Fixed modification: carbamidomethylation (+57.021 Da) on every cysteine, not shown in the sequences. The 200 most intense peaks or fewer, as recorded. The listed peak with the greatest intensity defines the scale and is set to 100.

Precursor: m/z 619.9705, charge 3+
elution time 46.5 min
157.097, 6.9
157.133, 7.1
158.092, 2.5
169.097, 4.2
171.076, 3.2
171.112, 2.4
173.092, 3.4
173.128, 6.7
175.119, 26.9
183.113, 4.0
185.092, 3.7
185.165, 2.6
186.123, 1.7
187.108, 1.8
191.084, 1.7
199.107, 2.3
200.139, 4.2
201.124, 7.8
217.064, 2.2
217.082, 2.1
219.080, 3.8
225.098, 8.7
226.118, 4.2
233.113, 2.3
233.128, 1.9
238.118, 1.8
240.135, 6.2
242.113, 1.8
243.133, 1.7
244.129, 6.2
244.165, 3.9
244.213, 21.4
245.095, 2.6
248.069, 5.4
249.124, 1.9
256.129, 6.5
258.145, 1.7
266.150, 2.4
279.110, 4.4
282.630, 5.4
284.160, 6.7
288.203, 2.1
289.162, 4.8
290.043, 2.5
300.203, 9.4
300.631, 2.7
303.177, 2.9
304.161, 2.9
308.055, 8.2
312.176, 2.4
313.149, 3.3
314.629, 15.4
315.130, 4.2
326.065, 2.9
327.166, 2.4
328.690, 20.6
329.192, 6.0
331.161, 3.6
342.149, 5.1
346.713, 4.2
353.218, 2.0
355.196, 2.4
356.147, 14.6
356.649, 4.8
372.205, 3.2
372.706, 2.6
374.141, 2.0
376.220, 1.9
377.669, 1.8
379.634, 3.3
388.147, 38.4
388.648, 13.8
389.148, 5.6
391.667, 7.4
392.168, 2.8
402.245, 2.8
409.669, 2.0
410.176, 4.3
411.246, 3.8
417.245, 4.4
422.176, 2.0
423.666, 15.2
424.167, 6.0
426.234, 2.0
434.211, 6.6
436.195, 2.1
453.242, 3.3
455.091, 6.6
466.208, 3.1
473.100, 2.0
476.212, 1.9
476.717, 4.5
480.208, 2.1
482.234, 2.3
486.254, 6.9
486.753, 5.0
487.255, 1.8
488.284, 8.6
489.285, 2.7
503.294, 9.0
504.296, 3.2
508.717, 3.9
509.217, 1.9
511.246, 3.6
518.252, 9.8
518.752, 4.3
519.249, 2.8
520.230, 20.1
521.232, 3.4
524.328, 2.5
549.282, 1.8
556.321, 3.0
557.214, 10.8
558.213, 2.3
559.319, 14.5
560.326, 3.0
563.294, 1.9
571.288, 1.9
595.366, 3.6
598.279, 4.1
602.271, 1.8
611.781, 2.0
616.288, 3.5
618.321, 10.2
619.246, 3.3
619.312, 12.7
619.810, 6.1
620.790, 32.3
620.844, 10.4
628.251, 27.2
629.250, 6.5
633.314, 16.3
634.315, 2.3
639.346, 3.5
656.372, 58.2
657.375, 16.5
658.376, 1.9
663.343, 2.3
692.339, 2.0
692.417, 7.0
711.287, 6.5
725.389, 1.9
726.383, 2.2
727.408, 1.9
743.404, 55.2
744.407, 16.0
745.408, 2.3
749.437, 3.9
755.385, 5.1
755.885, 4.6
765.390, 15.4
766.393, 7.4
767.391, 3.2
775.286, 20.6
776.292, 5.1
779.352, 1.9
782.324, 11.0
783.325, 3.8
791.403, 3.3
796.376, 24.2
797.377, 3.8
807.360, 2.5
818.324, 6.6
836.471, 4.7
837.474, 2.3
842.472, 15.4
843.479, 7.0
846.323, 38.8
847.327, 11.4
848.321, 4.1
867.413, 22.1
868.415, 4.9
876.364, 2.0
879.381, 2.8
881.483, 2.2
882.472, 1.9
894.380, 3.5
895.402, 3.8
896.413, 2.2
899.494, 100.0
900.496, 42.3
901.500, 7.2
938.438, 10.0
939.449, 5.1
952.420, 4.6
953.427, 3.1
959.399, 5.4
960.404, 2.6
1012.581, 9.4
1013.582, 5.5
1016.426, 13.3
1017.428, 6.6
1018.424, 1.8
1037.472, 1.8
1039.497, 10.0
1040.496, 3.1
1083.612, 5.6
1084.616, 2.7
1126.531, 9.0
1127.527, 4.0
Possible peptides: {"SHNAM(ox)AM(ox)AIGVSPAAIER": "99%"}
Modified residues: oxidation on M5 and oxidation on M7
Monoisotopic mass: 1856.8873 Da
Precursor mass error: +1.3 ppm
Matched intensity: 58%
Bond coverage: 15 of 17
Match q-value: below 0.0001
Source protein: dihydropyrimidine dehydrogenase (NADP(+)) (EHI_012980, C4LX69)
Taxon: Entamoeba histolytica
Observed mass: 1856.890 Da
Order not fixed by the main ion series: S1-H2, N3-A4
Interpreted peaks: internal GV 157.097; y1-NH3+ 158.092; internal PA 169.097; internal IG 171.112; y1+ 175.119; internal SP 185.092; internal VS 187.108; internal AM(ox)-CO 191.084; internal AM(ox) 219.080; b2+ 225.098; internal GVS-H2O 226.118; internal SPA-H2O 238.118; internal PAA 240.135; internal IE 243.133; internal GVS 244.129; internal SPA 256.129; internal VSP-H2O 266.150; b5++ 279.110; internal VSP 284.160; y2+ 304.161; b6++ 314.629; b6++ isotope 315.130; internal SPAA 327.166; y6++ 328.690; y6++ isotope 329.192; internal PAAI 353.218; internal VSPA 355.196; y7++ 372.205; y7++ isotope 372.706; b7-NH3++ 379.634; b7++ 388.147; b7++ isotope 388.648; b7++ 2nd isotope 389.148; b4+ 410.176; y3+ 417.245; b8++ 423.666; b8++ isotope 424.167; b9++ 480.208; y4+ 488.284; y4+ isotope 489.285; b10++ 508.717; b10++ isotope 509.217; b5+ 557.214; b5+ isotope 558.213; y5+ 559.319; y5+ isotope 560.326; b6+ 628.251; b6+ isotope 629.250; y6-NH3+ 639.346; y6+ 656.372; y6+ isotope 657.375; y6+ 2nd isotope 658.376; b7-CH4SO+ 711.287; y7-H2O+ 725.389; y7-NH3+ 726.383; y7+ 743.404; y7+ isotope 744.407; y7+ 2nd isotope 745.408; b7+ 775.286; b7+ isotope 776.292; b8-CH4SO+ 782.324; b8-CH4SO+ isotope 783.325; a8+ 818.324; y8+ 842.472; y8+ isotope 843.479; b8+ 846.323; b8+ isotope 847.327; y9-H2O+ 881.483; y9-NH3+ 882.472; b9-CH4SO+ 895.402; b9-CH4SO+ isotope 896.413; y9+ 899.494; y9+ isotope 900.496; y9+ 2nd isotope 901.500; b9+ 959.399; b9+ isotope 960.404; y10+ 1012.581; y10+ isotope 1013.582; b10+ 1016.426; b10+ isotope 1017.428; b10+ 2nd isotope 1018.424; y11+ 1083.612; y11+ isotope 1084.616

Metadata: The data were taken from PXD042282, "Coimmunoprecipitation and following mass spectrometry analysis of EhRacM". Species sampled: Entamoeba histolytica HM-1:IMSS. Sample details: strain: HM-1:IMSS; material: trophozoites; genotype: HA-EhRacM overexpression; treatment: DSP crosslinking; medium: BIS medium; extract: anti-HA co-immunoprecipitation eluate. Digestion of the proteins employed trypsin. Acquired on Orbitrap Fusion Lumos.